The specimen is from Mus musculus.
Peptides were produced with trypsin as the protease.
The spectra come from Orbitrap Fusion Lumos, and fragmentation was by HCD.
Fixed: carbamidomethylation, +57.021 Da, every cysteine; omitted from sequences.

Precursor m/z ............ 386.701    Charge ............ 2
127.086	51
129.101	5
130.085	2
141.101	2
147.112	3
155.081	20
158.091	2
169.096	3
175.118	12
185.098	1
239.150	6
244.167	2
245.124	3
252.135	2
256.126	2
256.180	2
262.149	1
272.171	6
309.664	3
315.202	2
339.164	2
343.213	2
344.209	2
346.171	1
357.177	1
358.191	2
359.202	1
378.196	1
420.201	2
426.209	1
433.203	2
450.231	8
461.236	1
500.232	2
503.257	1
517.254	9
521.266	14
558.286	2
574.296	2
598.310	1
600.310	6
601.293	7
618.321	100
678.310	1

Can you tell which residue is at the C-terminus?
Arginine (R).

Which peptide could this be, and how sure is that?
* GPPASTSR | 0.99

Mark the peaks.
y6 618.321, a2 127.086, b2 155.081, y5 521.266, y1 175.118, y4 450.231, y6-NH3 601.293, y6-H2O 600.310, internal-PA 169.096, y2-NH3 245.124, y6++ 309.664, y1-NH3 158.091, y7++ 358.191, internal-PA-CO 141.101, b3 252.135, y4-NH3 433.203, internal-PAST 357.177, y5-H2O 503.257, y2 262.149, y3-NH3 346.171

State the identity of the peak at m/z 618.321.
Assignment for m/z 618.321: y6, i.e. the last 6 residues (PASTSR), charge 1+.

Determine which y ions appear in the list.
y1, y2, y4, y5, y6 and y7.

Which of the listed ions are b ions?
b2 and b3.

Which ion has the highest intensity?
mz=618.321; ion=y6; description=the last 6 residues (PASTSR), charge 1+